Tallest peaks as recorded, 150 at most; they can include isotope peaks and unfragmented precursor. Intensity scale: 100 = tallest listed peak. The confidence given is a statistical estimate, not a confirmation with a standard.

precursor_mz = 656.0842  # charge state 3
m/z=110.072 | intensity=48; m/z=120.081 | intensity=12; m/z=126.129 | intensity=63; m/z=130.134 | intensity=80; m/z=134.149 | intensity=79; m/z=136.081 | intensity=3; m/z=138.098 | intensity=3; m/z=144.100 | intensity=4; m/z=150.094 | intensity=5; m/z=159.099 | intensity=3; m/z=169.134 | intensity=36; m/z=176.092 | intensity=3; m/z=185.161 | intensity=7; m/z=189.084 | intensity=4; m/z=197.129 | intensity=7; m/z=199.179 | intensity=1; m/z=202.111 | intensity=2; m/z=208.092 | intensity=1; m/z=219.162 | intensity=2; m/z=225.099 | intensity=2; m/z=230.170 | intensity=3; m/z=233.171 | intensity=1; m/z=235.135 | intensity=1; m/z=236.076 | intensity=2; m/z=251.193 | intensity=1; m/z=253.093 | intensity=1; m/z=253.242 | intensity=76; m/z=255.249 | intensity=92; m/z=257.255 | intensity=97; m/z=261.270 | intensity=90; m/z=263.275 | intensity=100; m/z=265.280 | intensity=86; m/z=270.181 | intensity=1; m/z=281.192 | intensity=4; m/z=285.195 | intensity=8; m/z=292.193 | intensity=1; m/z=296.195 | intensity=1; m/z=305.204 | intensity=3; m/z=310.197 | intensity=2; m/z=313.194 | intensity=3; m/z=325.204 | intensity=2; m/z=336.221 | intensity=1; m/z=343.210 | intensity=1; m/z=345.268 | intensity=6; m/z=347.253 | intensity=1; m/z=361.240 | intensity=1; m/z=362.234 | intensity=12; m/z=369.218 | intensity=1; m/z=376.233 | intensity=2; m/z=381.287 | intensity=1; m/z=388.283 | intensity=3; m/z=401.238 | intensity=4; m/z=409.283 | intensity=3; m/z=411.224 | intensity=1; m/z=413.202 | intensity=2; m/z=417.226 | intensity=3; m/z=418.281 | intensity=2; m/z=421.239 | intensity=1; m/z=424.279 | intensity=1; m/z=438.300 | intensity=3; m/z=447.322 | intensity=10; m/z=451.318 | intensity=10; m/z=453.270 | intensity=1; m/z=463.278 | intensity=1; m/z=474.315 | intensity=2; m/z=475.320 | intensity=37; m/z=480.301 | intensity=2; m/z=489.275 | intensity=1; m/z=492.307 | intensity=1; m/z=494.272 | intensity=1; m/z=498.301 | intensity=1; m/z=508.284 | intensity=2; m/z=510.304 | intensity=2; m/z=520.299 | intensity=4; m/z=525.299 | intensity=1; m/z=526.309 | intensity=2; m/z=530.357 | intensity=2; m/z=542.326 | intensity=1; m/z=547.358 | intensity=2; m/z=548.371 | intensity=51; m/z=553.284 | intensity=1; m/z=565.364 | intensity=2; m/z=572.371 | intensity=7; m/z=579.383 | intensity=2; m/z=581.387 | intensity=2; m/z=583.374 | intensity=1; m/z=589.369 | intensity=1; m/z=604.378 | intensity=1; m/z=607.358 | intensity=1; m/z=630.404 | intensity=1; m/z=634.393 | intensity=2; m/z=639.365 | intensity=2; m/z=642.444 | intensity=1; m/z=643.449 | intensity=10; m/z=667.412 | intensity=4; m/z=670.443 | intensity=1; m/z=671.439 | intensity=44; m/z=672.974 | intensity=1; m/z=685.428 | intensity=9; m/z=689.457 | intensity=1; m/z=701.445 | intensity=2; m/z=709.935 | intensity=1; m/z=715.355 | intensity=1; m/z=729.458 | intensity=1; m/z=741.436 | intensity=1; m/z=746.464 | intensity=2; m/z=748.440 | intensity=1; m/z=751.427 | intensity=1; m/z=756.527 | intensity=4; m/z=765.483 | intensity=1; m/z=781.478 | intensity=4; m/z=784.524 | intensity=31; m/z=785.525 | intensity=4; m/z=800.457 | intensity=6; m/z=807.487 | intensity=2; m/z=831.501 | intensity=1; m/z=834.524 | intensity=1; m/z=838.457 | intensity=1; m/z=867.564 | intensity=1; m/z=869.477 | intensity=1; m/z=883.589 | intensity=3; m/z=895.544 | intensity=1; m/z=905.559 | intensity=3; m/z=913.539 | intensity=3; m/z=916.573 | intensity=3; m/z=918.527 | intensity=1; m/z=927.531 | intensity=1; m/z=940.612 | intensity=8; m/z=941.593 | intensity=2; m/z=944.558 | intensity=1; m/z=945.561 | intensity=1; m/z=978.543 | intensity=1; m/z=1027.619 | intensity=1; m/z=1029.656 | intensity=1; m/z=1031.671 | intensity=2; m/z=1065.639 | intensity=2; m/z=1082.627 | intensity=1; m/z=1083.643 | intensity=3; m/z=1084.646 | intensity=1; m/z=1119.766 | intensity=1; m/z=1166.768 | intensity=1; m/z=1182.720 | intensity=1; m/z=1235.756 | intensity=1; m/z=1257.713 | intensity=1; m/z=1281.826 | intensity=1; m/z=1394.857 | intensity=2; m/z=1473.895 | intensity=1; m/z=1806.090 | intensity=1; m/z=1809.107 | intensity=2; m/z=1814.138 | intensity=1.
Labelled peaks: y1 +K[TMTpro] 451.318 | y2 +P 548.371 | y3 +H 685.428 | y4 +D 800.457 | y5 +L 913.539 | y7 +GL 1083.643 | y7++ 542.326 | y8 +V 1182.720 | y10 +VL 1394.857 | y11++ +P 746.464 | b1 +[TMTpro]-G 362.234 | b2 +I 475.320 | b3 +P 572.371 | b4 +V 671.439 | b5 +L 784.524 | b6 +V 883.589 | b7 +G 940.612 | b9 +LL 1166.768 | b11++ +DH 709.935 | y2-H2O 530.357 | y7-H2O 1065.639 | y11-H2O 1473.895 | a2 447.322 | a4 643.449 | a5 756.527 | internal LVG 270.181 | internal PVLV 409.283 | internal PVLVGL 579.383 | Imm-H 110.072 | reporter 126.129 | reporter 130.134 | reporter 134.149 | b5 isotope 785.525 | y7 isotope 1084.646
Candidate sequences:
1. [TMTpro]-GIPVLVGLLDHPK[TMTpro] (confident)
Modified residues: a TMTpro tag on the N-terminus and a TMTpro tag on K13 | Calculated mass: 1965.2272 Da | Explained intensity: 41% | Taxon: Cricetulus griseus | Stretches of unproven order: none

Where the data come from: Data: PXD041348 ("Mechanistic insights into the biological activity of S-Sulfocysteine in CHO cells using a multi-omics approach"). This one is from Cricetulus griseus. Recorded for this sample: run type: fraction series; strain: CHO-K1 GS; material: cells; extract: tryptic peptides, high pH reversed-phase fraction; fraction: fraction 4. The proteins underwent trypsin digestion. Note that the instrument was timsTOF Pro.